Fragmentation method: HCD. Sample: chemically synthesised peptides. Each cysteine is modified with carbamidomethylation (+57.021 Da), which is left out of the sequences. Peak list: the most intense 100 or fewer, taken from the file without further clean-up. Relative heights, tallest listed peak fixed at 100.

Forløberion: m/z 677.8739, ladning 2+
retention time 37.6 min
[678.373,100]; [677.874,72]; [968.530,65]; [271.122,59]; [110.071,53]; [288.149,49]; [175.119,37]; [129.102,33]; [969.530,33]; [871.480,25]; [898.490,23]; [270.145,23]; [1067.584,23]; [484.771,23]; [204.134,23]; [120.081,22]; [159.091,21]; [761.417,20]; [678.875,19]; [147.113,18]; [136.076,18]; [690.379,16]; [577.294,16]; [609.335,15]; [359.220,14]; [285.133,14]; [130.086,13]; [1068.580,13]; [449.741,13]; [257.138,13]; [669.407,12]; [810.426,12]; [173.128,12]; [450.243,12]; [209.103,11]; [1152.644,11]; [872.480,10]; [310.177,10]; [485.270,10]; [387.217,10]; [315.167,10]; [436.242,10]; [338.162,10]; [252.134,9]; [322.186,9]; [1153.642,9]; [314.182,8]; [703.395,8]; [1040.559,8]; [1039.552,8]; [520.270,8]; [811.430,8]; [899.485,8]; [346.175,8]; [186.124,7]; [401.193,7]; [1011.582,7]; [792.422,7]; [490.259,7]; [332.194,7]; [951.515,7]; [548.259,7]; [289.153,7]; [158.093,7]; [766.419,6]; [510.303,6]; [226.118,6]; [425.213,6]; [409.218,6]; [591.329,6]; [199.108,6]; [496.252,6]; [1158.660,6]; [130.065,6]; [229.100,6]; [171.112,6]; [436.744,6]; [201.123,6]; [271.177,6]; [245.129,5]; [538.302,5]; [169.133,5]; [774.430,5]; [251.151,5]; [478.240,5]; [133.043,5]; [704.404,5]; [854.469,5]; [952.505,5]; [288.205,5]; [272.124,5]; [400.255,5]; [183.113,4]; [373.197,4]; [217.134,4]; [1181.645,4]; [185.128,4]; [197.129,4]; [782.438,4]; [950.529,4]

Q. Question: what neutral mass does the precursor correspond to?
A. Computed: 1353.733 Da. Method: (m/z − 1.00728) × 2.

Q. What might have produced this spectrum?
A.
1. MRVPPAGTWALR: 0.99

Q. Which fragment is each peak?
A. y1-NH3 (158.093), imm W (159.091), y1 (175.119), internal-PAG (226.118), b2-NH3 (271.122), y2-NH3 (271.177), b2-NH3 isotope (272.124), b2 (288.149), y2 (288.205), b2 isotope (289.153), a3 (359.220), b3 (387.217), y8²⁺ (436.242), y8²⁺ isotope (436.744), y9²⁺ (484.771), y9²⁺ isotope (485.270), precursor²⁺ (677.874), precursor²⁺ isotope (678.373), precursor²⁺ 2nd isotope (678.875), y6 (703.395), y6 isotope (704.404), y7 (774.430), a8 (782.438), b8-H2O (792.422), b8 (810.426), b8 isotope (811.430), y8-NH3 (854.469), y8 (871.480), y8 isotope (872.480), y9-H2O (950.529), y9-NH3 (951.515), y9 (968.530), y9 isotope (969.530), y10 (1067.584), y10 isotope (1068.580)